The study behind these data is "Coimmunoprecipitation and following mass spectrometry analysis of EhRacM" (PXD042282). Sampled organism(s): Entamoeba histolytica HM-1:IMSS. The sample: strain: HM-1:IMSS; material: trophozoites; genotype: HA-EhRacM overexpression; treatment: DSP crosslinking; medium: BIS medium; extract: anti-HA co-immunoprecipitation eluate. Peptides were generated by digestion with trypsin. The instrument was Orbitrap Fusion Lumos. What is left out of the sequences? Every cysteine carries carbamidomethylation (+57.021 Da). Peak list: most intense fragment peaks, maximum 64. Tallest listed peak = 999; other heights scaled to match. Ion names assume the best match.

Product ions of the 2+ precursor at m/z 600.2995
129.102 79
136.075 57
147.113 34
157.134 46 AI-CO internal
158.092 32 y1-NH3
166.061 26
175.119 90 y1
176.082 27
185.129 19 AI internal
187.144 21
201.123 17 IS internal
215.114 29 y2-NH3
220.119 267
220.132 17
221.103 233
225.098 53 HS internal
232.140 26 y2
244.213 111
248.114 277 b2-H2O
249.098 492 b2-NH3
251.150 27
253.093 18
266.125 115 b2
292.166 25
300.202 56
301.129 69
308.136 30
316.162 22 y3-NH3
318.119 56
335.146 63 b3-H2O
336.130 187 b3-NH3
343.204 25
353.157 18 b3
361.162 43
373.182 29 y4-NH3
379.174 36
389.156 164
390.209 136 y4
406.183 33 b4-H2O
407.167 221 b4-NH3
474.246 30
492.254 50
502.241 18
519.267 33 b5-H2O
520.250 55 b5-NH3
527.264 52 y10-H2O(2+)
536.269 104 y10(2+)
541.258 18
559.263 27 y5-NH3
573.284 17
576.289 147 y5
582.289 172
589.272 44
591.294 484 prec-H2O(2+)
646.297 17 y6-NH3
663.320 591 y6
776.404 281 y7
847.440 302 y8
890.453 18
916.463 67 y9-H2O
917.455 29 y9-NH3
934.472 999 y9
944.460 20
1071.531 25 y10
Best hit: QHSAISWGTGR 99%
Molecular formula: C51H78N18O16
Calculated monoisotopic mass: 1198.5843 Da
Precursor mass error: +0.1 ppm
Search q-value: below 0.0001
Order not shown by the fragments: G8-T9